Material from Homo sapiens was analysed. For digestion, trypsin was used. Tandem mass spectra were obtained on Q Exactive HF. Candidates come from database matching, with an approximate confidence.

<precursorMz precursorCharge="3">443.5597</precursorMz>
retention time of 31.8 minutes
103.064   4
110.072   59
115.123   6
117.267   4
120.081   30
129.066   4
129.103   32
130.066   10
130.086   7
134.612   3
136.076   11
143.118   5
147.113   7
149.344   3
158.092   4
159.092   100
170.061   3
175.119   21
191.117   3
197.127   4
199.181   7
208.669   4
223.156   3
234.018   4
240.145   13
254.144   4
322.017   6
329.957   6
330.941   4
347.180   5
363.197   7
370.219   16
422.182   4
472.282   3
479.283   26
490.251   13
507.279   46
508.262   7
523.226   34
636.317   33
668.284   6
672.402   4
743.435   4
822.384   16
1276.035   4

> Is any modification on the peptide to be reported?
Yes, this peptide carries carbamidomethylation on C8.

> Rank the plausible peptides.
RVNHWLTC(cam)SR
Estimated confidence: 99%

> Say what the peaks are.
110.072 immonium H, 120.081 b2-NH3++, 158.092 y1-NH3, 159.092 immonium W, 175.119 y1, 254.144 b4++, 347.180 b5++, 370.219 b3, 422.182 y3, 479.283 a4, 490.251 b4-NH3, 507.279 b4, 523.226 y4, 636.317 y5, 822.384 y6